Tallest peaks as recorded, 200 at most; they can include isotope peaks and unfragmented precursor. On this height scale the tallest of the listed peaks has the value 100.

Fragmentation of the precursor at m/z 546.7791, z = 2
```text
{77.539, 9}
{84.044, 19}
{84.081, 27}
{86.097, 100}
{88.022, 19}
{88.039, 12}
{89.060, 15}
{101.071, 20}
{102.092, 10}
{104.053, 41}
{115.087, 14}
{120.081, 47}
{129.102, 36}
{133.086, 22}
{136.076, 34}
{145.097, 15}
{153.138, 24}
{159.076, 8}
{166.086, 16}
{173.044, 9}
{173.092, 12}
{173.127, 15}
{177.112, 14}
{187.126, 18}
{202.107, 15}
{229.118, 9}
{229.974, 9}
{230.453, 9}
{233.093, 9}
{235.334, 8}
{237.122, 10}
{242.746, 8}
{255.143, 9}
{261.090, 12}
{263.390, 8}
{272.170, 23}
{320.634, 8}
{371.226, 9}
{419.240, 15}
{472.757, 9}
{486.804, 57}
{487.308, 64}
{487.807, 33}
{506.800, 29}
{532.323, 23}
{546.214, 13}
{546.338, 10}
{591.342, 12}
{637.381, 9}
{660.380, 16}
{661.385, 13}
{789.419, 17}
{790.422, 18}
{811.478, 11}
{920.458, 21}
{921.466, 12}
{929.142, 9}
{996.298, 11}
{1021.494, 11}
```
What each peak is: immonium L/I = 86.097, immonium F = 120.081, immonium M = 104.053, y4 = 532.323, y2 = 272.170, y7 = 920.458, immonium Q = 101.071, immonium E-H2O = 84.044, y6 = 789.419, y5 = 660.380, a2 = 145.097, y3 = 419.240, y5 M+1 = 661.385, b2 = 173.092, y7 M+1 = 921.466, y8 = 1021.494, y2-NH3 = 255.143
Best hit: ATMEQLFPR (prob. 99%)
PTMs: none; Monoisotopic mass: 1091.5434 Da; Mass error: +0.3 ppm; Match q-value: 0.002; From protein: Mitogen-activated protein kinase kinase kinase kinase 5 (MAP4K5, Q9Y4K4); Measured neutral mass: 1091.544 Da

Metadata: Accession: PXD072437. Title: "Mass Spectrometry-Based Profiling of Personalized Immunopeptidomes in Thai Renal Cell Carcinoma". The biological material was derived from Homo sapiens. Conditions of this sample: material: kidney tumour tissue; clinical group: renal cell carcinoma; extract: HLA class I immunopeptides (W6/32 immunoprecipitation); fraction: 4. The samples were not digested with a protease. The peptides were measured on Q Exactive HF.